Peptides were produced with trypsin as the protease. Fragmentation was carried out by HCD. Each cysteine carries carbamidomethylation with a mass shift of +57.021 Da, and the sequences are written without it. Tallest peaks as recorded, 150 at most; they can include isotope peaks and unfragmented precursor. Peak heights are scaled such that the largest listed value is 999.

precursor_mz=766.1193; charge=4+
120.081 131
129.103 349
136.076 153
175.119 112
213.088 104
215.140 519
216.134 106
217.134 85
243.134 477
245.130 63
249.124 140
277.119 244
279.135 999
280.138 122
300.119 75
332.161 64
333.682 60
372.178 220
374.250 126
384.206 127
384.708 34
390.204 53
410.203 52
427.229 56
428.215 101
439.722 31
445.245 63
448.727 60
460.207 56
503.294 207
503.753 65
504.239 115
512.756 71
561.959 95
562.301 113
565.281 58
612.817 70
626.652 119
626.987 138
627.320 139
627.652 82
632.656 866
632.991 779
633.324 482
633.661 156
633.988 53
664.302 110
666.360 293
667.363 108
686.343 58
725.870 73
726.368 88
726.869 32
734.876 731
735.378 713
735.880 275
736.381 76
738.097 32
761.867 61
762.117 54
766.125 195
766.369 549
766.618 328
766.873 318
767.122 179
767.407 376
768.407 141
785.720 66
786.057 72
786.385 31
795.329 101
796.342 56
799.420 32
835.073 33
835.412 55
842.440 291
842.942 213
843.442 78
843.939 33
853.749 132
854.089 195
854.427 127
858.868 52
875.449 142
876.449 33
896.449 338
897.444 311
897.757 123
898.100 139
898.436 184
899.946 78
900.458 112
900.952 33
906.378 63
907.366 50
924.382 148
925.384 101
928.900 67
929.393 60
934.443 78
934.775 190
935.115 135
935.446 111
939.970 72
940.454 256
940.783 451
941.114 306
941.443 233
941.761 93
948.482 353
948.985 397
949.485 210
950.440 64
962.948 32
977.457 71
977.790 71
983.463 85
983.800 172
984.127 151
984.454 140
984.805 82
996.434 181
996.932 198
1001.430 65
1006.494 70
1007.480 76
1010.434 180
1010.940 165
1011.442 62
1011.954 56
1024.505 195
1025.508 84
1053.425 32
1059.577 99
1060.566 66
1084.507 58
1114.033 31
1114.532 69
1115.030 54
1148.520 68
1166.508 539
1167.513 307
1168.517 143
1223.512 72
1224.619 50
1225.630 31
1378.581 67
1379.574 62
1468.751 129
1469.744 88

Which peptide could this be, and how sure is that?
LEEMGFKDTDPDSKPFSLQETYEAKR
Estimated probability: 99%
Runners-up: nothing close

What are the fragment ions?
175.12 -> y1; 374.25 -> y3; 503.29 -> y4; 666.36 -> y5; 333.68 -> y5^2; 384.21 -> y6^2; 896.45 -> y7; 448.73 -> y7^2; 1024.51 -> y8; 512.76 -> y8^2; 1224.62 -> y10; 612.82 -> y10^2; 686.34 -> y11^2; 1468.75 -> y12; 734.88 -> y12^2; 842.44 -> y14^2; 561.96 -> y14^3; 899.95 -> y15^2; 948.48 -> y16^2; 632.66 -> y16^3; 1114.03 -> y19^2; 785.72 -> y20^3; 853.75 -> y22^3; 940.45 -> y24^3; 983.46 -> y25^3; 243.13 -> b2; 372.18 -> b3; 835.41 -> b7; 950.44 -> b8; 1166.51 -> b10; 1378.58 -> b12; 962.95 -> b17^2; 439.72 -> y7-18^2; 1006.49 -> y8-18; 1007.48 -> y8-17; 503.75 -> y8-18^2; 504.24 -> y8-17^2; 725.87 -> y12-18^2; 726.37 -> y12-17^2; 939.97 -> y16-17^2; 215.14 -> a2; 761.87 -> parent-17^4; 213.09 -> internal-DP; 216.13 -> internal-SK; 217.13 -> internal-PF-28; 245.13 -> internal-PF; 300.12 -> internal-PDS; 332.16 -> internal-PFS; 428.22 -> internal-PDSK; 445.25 -> internal-PFSL; 460.21 -> internal-KDTD; 120.08 -> Imm-F; 136.08 -> Imm-Y; 384.71 -> y6^2+i; 632.99 -> y16^3+i; 633.32 -> y16^3+2i; 633.66 -> y16^3+3i; 667.36 -> y5+i; 726.87 -> y12-17^2+i; 735.38 -> y12^2+i; 735.88 -> y12^2+2i; 736.38 -> y12^2+3i; 762.12 -> parent-17^4+i; 786.06 -> y20^3+i; 786.39 -> y20^3+2i; 842.94 -> y14^2+i; 843.44 -> y14^2+2i; 843.94 -> y14^2+3i; 854.09 -> y22^3+i; 854.43 -> y22^3+2i; 897.44 -> y7+i; 940.78 -> y24^3+i; 941.11 -> y24^3+2i; 941.44 -> y24^3+3i; 948.99 -> y16^2+i; 949.49 -> y16^2+2i; 983.80 -> y25^3+i; 984.13 -> y25^3+2i; 984.45 -> y25^3+3i; 1025.51 -> y8+i; 1114.53 -> y19^2+i; 1115.03 -> y19^2+2i; 1167.51 -> b10+i; 1168.52 -> b10+2i; 1225.63 -> y10+i; 1379.57 -> b12+i; 1469.74 -> y12+i

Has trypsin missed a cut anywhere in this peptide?
missed=2; after K7 and K25.

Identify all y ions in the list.
y1, y3, y4, y5, y6, y7, y8, y10, y11, y12, y14, y15, y16, y19, y20, y22, y24 and y25.

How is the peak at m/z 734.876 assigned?
m/z 734.876 = y12^2; the last 12 residues (PFSLQETYEAKR), charge 2+.

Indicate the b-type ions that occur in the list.
b2, b3, b7, b8, b10, b12 and b17.